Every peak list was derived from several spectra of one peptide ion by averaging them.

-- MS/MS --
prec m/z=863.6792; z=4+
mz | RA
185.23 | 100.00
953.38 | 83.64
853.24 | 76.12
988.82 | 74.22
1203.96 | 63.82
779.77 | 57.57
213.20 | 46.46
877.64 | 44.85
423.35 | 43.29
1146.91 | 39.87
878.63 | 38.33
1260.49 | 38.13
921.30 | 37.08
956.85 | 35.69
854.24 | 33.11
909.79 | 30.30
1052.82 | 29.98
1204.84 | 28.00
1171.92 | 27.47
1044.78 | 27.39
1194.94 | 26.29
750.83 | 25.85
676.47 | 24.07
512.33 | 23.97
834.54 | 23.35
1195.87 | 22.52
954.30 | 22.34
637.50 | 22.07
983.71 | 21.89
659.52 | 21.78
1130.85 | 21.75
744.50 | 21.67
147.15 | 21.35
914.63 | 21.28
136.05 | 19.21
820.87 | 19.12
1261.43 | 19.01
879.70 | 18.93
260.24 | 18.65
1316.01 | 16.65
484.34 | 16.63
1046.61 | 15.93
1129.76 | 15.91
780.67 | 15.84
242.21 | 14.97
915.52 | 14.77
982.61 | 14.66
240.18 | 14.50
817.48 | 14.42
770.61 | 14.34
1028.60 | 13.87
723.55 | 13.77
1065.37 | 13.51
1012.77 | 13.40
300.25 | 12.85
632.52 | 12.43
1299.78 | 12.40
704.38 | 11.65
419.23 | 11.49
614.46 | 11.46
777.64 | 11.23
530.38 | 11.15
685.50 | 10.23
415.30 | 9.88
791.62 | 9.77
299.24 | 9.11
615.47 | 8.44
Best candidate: VLSDNFEQLNTSQASIFGHSM[+15.9949]GGHGALTIYLK - 0.99
Formula: C152H235N41O49S | Matched intensity: 54% | Backbone bonds with an ion: 19 of 31
Assignments: 136.05 is imm Y | 147.15 is y1 | 185.23 is a2 | 213.20 is b2 | 260.24 is y2 | 300.25 is b3 | 415.30 is b4 | 423.35 is y3 | 512.33 is b5-NH3 | 637.50 is y5 | 676.47 is b6 | 779.77 is y15++ | 853.24 is y16++ | 878.63 is y8 | 879.70 is y8 13C | 909.79 is y17++ | 953.38 is y18++ | 988.82 is y19++ | 1028.60 is b9-H2O | 1046.61 is b9 | 1052.82 is y20++ | 1129.76 is y11 | 1146.91 is y22++ | 1203.96 is y23++ | 1260.49 is y24++

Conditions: Sample: Zea mays. The data were collected using HCD fragmentation. Low-resolution MS/MS; allow 0.5 m/z on fragment masses.